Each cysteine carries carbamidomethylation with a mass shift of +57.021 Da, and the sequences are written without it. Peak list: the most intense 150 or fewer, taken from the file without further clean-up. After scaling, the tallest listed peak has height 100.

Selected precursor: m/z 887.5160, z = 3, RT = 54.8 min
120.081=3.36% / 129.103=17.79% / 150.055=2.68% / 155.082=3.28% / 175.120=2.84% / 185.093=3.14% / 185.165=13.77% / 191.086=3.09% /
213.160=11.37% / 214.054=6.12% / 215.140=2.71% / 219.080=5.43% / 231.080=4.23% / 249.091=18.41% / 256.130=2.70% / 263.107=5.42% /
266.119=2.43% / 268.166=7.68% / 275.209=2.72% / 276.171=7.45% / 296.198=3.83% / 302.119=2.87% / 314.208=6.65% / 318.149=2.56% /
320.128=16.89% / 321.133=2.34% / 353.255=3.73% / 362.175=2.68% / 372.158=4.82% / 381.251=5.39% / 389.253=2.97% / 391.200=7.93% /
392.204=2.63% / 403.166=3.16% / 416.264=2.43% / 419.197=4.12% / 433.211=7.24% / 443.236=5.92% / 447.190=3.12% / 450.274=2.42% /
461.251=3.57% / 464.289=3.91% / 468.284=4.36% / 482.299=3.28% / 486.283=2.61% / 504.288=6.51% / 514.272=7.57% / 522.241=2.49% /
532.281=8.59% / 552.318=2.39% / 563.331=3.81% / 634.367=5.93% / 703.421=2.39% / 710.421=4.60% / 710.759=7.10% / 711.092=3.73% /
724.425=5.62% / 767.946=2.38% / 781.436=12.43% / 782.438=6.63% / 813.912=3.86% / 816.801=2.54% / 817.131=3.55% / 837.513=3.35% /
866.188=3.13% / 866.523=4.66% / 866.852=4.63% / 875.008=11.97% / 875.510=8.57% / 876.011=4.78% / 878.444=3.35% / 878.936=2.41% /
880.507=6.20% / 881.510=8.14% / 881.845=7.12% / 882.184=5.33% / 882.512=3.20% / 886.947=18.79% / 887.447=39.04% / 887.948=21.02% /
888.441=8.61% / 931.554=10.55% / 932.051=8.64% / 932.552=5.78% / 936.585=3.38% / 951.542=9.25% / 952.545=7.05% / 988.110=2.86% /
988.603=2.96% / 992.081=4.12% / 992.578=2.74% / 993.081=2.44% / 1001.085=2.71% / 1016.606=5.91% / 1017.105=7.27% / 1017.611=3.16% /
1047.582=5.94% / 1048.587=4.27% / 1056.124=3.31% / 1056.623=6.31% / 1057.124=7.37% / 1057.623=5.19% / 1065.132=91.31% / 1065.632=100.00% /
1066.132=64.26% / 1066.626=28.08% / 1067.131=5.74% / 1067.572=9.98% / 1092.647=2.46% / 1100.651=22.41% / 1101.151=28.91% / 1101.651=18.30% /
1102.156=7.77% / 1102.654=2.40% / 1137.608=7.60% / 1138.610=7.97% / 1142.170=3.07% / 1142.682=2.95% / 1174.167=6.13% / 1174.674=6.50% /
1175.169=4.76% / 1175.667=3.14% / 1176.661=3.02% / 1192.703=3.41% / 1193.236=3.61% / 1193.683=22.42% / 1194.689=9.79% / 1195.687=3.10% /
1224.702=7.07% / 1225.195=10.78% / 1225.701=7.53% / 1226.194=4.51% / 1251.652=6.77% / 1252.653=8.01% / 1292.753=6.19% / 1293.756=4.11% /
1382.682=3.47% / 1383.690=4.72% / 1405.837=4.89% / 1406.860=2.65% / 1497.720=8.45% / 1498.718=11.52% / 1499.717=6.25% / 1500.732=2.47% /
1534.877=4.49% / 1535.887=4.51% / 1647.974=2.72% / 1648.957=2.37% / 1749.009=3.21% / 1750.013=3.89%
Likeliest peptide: VLTM[Oxidation]APGLITLEIVPFRVAAYNKK
Posterior probability: 99%
Formula: C124H206N30O32S; Theoretical neutral mass: 2659.5135 Da; Precursor error: +4.8 ppm; Protein match: Bifunctional 3'-phosphoadenosine 5'-phosphosulfate synthase 1 (PAPSS1, O43252); Observed mass: 2659.526 Da
Assigned peaks: 275.21 [y2] | 389.25 [y3] | 552.32 [y4] | 1193.68 [y10] | 1292.75 [y11] | 1405.84 [y12] | 703.42 [y12 2+] | 1534.88 [y13] | 767.95 [y13 2+] | 1647.97 [y14] | 1749.01 [y15] | 875.01 [y15 2+] | 931.55 [y16 2+] | 1016.61 [y18 2+] | 1065.13 [y19 2+] | 1100.65 [y20 2+] | 1174.17 [y21 2+] | 1224.70 [y22 2+] | 816.80 [y22 3+] | 213.16 [b2] | 314.21 [b3] | 461.25 [b4] | 532.28 [b5] | 129.10 [y1-H2O] | 1056.12 [y19-H2O 2+] | 1056.62 [y19-NH3 2+] | 1142.17 [y21-CH4SO 2+] | 296.20 [b3-H2O] | 443.24 [b4-H2O] | 468.28 [b5-CH4SO] | 514.27 [b5-H2O] | 781.44 [b8-H2O] | 185.17 [a2] | 504.29 [a5] | 866.19 [parent-CH4SO 3+] | 881.51 [parent-H2O 3+] | 155.08 [PG internal] | 191.09 [M[Oxidation]A-CO internal] | 215.14 [LT internal] | 219.08 [M[Oxidation]A internal] | 231.08 [TM[Oxidation]-H2O internal] | 249.09 [TM[Oxidation] internal] | 268.17 [PGL internal] | 302.12 [TM[Oxidation]A-H2O internal] | 320.13 [TM[Oxidation]A internal] | 362.18 [LTM[Oxidation] internal] | 381.25 [PGLI internal] | 433.21 [LTM[Oxidation]A internal] | 482.30 [PGLIT internal] | 120.08 [imm F] | 321.13 [TM[Oxidation]A internal isotope] | 782.44 [b8-H2O isotope] | 817.13 [y22 3+ isotope] | 866.52 [parent-CH4SO 3+ isotope] | 866.85 [parent-CH4SO 3+ 2nd isotope] | 875.51 [y15 2+ isotope] | 876.01 [y15 2+ 2nd isotope] | 881.85 [parent-H2O 3+ isotope] | 882.18 [parent-H2O 3+ 2nd isotope] | 882.51 [parent-H2O 3+ 3rd isotope] | 932.05 [y16 2+ isotope] | 932.55 [y16 2+ 2nd isotope] | 1017.11 [y18 2+ isotope] | 1017.61 [y18 2+ 2nd isotope] | 1057.12 [y19-NH3 2+ isotope] | 1057.62 [y19-NH3 2+ 2nd isotope] | 1065.63 [y19 2+ isotope] | 1066.13 [y19 2+ 2nd isotope] | 1066.63 [y19 2+ 3rd isotope] | 1101.15 [y20 2+ isotope] | 1101.65 [y20 2+ 2nd isotope] | 1102.16 [y20 2+ 3rd isotope] | 1174.67 [y21 2+ isotope] | 1175.17 [y21 2+ 2nd isotope] | 1175.67 [y21 2+ 3rd isotope] | 1194.69 [y10 isotope] | 1195.69 [y10 2nd isotope] | 1225.20 [y22 2+ isotope] | 1225.70 [y22 2+ 2nd isotope] | 1226.19 [y22 2+ 3rd isotope] | 1293.76 [y11 isotope] | 1535.89 [y13 isotope] | 1750.01 [y15 isotope]
Likely also present: FKDMNADAVFAFQLR (2+, m/z 886.95): 175.12 [y1] | 276.17 [b2] | 391.20 [b3] | 416.26 [y3] | 522.24 [b4] | 563.33 [y4] | 634.37 [y5] | 880.51 [y7] | 951.54 [y8] | 1137.61 [y10] | 1251.65 [y11] | 1497.72 [y13]

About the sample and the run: Species of origin: Homo sapiens. Protein cleavage by trypsin. The experiment used HCD for fragmentation.